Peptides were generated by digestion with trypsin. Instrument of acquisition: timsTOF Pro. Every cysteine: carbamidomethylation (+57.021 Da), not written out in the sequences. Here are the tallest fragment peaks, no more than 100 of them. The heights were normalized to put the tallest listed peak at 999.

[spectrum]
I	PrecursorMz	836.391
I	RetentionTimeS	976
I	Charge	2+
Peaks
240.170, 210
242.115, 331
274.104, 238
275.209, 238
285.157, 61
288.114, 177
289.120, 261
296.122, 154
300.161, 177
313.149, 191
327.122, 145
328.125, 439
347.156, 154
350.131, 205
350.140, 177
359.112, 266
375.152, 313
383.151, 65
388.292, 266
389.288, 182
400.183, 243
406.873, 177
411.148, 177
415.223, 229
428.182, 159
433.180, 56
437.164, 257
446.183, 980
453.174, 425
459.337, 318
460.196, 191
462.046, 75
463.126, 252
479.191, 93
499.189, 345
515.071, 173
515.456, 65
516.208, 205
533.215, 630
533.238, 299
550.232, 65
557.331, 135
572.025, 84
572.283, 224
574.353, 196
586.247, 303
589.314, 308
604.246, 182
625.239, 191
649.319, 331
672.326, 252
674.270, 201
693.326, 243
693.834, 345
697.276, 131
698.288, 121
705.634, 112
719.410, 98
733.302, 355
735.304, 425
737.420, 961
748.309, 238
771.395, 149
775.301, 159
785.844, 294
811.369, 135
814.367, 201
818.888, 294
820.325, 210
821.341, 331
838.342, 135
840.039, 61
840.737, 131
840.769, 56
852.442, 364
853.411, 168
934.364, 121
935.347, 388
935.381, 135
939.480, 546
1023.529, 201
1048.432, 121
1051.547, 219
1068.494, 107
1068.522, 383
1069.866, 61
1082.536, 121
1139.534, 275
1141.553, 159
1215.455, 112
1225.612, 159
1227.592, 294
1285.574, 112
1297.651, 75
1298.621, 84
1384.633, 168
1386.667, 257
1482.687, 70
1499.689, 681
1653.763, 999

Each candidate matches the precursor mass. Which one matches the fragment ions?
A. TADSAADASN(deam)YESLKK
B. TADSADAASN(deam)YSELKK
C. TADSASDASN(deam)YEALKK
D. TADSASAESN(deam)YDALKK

Answer: D
Ion matches (b and y): 9 for A, 9 for B, 11 for C and 20 for D.

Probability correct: 0.99
Fragment assignments: {"275.209": "y2", "388.292": "y3", "459.337": "y4", "574.353": "y5", "737.420": "y6", "852.442": "y7", "939.480": "y8", "1068.522": "y9", "1297.651": "y12", "649.319": "y12 2+", "1384.633": "y13", "1499.689": "y14", "288.114": "b3", "375.152": "b4", "446.183": "b5", "533.215": "b6", "604.246": "b7", "733.302": "b8", "820.325": "b9", "935.347": "b10", "557.331": "y5-NH3", "719.410": "y6-H2O", "1482.687": "y14-NH3", "428.182": "b5-H2O", "586.247": "b7-H2O", "347.156": "a4", "274.104": "ADS internal"}